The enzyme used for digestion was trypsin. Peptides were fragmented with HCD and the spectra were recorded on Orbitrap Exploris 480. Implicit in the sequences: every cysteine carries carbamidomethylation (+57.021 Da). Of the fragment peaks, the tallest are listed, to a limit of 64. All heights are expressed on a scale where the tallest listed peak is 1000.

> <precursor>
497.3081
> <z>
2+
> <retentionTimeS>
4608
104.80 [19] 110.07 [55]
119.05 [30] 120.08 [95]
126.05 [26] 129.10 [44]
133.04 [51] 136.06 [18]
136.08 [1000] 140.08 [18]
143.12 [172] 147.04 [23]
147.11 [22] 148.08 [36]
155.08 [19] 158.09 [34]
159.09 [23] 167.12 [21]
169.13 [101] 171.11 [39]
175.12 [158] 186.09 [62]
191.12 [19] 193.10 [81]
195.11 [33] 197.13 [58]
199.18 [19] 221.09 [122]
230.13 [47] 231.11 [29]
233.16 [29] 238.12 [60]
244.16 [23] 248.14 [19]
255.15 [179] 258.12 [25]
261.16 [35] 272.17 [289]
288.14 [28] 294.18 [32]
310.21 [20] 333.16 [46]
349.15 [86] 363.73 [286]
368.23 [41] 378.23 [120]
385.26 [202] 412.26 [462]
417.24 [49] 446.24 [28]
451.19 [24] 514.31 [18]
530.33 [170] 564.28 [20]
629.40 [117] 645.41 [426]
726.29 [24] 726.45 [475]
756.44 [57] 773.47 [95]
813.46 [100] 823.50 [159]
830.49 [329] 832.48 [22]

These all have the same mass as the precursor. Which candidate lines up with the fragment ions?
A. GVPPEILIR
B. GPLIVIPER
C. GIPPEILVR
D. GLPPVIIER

The answer is D, GLPPVIIER.

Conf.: 99%
Labelled peaks: 726.45 [y6], 412.26 [y7^2], 363.73 [y6^2], 143.12 [a2], 530.33 [y4], 823.50 [y7], 175.12 [y1], 629.40 [y5], 417.24 [y3], 171.11 [b2], 158.09 [y1-17], 294.18 [int(PPV)], 310.21 [int(PVI)]
Probably co-isolated: YGQFLLPR (2+, m/z 497.28): 221.09 [b2], 272.17 [y2], 349.15 [b3], 385.26 [y3], 645.41 [y5], 773.47 [y6], 830.49 [y7]